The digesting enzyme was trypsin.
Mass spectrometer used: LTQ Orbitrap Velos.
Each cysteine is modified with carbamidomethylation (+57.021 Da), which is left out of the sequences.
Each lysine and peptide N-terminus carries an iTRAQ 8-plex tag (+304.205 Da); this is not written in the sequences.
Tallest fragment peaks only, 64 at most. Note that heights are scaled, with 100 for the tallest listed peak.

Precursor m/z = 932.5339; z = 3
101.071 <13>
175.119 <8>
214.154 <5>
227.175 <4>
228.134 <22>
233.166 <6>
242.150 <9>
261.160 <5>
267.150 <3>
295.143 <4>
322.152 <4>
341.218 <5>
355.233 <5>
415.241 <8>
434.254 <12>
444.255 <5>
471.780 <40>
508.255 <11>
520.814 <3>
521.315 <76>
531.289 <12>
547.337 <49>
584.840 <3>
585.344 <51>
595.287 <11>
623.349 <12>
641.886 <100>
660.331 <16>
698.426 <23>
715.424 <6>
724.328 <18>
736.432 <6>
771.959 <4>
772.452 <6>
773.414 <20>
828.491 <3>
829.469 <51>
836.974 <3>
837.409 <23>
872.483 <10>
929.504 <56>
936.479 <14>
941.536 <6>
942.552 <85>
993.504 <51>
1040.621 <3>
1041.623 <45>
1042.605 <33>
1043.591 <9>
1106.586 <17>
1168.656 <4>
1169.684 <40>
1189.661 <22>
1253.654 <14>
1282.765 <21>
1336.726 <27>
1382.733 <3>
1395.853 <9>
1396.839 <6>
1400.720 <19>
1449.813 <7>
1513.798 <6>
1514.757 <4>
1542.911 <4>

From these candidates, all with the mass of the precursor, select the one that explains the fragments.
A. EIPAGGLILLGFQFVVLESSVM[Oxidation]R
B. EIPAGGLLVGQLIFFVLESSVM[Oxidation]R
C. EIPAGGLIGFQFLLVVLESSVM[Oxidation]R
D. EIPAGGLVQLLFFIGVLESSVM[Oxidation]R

Candidate D, EIPAGGLVQLLFFIGVLESSVM[Oxidation]R.

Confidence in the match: 0.99
What each peak is: {"Imm-Q": 101.071, "y1": 175.119, "internal-QL-CO": 214.154, "internal-LL": 227.175, "internal-VQ": 228.134, "internal-LF-CO": 233.166, "internal-QL": 242.150, "internal-LF": 261.160, "internal-FF-CO": 267.150, "internal-FF": 295.143, "y2": 322.152, "internal-LVQ": 341.218, "internal-QLL": 355.233, "b1": 434.254, "y4-CH4SO": 444.255, "y4": 508.255, "internal-LLFF": 521.315, "y5-CH4SO": 531.289, "b2": 547.337, "y5": 595.287, "y6-CH4SO": 660.331, "b4": 715.424, "y6": 724.328, "b5": 772.452, "y7-CH4SO": 773.414, "b6": 829.469, "y7": 837.409, "y8-CH4SO": 872.483, "y9-CH4SO": 929.504, "y8": 936.479, "b7": 942.552, "y9": 993.504, "b8": 1041.623, "y10": 1106.586, "b9": 1169.684, "y11-CH4SO": 1189.661, "y11": 1253.654, "b10": 1282.765, "y12-CH4SO": 1336.726, "b11": 1395.853, "y12": 1400.720, "y13-CH4SO": 1449.813, "y13": 1513.798, "b12": 1542.911}